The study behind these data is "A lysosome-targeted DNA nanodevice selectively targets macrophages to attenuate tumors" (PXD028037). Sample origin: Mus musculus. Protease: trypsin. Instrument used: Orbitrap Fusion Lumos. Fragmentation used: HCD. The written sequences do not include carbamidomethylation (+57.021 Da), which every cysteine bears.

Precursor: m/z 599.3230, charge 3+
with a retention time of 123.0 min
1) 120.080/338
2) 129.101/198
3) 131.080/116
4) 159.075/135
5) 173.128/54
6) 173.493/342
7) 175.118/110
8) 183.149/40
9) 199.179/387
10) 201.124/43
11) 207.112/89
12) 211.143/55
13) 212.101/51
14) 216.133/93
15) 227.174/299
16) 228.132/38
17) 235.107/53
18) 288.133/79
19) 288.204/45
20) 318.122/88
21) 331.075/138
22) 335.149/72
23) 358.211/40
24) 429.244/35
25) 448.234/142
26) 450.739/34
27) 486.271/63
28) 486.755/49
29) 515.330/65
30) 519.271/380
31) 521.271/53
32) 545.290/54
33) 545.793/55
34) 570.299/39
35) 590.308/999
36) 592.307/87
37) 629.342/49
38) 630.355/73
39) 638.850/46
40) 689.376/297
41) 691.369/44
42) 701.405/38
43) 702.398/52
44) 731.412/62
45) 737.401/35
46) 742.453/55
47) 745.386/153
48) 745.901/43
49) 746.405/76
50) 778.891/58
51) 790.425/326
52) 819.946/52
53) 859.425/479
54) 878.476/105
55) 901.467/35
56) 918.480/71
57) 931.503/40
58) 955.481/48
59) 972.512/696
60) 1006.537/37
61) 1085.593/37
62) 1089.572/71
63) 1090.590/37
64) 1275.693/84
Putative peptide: ASFSKPLFQTVAAICR
Assignment confidence: 0.99
Modifications: only the fixed ones
Protein match: Fermitin family homolog 3 (Fermt3, Q8K1B8)
Organism: Mus musculus
Residues whose order the peaks leave open: A1-S2, P6-L7
Ion assignments:
175.118 y1 +R
335.149 y2 +C
448.234 y3 +I
519.271 y4 +A
590.308 y5 +A
689.376 y6 +V
790.425 y7 +T
918.480 y8 +Q
1275.693 y11 +PLF
702.398 y12^2 +K
745.901 y13^2 +S
159.075 b2 +AS
521.271 b5 +FSK
731.412 b7 +PL
878.476 b8 +F
1006.537 b9 +Q
318.122 y2-NH3
901.467 y8-NH3
450.739 y8-H2O^2
629.342 y11-H2O^2
737.401 y13-NH3^2
288.133 b3-H2O
1089.572 b10-H2O
545.290 b10-H2O^2
131.080 a2
173.128 int TV-CO
183.149 int PL-CO
201.124 int TV
207.112 int SF-CO
211.143 int PL
216.133 int SK
235.107 int SF
358.211 int PLF
486.271 int PLFQ
120.080 imm F
545.793 b10-H2O^2 13C
746.405 y13^2 13C